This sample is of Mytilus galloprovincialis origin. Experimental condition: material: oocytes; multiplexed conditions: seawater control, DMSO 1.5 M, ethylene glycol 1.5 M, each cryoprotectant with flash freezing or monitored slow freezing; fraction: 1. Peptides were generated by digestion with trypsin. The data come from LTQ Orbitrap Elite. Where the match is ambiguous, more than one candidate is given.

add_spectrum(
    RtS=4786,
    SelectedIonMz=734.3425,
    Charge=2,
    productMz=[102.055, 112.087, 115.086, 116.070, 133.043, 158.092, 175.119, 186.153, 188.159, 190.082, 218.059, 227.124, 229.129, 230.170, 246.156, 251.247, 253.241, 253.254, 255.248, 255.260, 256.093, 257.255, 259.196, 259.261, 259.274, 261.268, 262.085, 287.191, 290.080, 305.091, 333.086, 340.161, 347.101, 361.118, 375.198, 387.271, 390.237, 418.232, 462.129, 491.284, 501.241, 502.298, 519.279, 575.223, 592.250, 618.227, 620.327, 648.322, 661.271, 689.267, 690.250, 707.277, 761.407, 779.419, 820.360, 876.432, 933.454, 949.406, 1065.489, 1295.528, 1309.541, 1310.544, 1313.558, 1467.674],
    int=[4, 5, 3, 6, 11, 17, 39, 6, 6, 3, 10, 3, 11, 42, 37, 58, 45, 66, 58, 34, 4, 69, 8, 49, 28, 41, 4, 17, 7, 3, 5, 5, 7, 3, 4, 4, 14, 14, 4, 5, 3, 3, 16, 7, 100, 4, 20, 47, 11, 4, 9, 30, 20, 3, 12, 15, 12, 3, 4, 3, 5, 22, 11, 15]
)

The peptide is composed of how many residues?
Length: 11 residues.

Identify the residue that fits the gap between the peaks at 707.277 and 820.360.
Peak-to-peak difference 113.083; matches leucine or isoleucine (L/I), residue mass 113.084.

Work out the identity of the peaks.
* 175.119 = y1
* 246.156 = y2
* 375.198 = y3
* 592.250 = y5
* 707.277 = y6
* 820.360 = y7
* 949.406 = y8
* 287.191 = b1
* 418.232 = b2
* 519.279 = b3
* 648.322 = b4
* 761.407 = b5
* 876.432 = b6
* 933.454 = b7
* 158.092 = y1-NH3
* 229.129 = y2-NH3
* 575.223 = y5-NH3
* 689.267 = y6-H2O
* 690.250 = y6-NH3
* 259.196 = a1
* 390.237 = a2
* 491.284 = a3
* 620.327 = a4
* 1467.674 = prec
* 333.086 = internal N(+0.98)GC(+57.02)
* 347.101 = internal GC(+57.02)E
* 361.118 = internal C(+57.02)EA
* 462.129 = internal N(+0.98)GC(+57.02)E
* 102.055 = immonium E
* 112.087 = immonium R-NH3
* 133.043 = immonium C(cam)
* 230.170 = intact tag

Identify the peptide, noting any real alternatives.
#1 (+229.16)-GMTELN(+0.98)GC(+57.02)EAR (confidence 99%)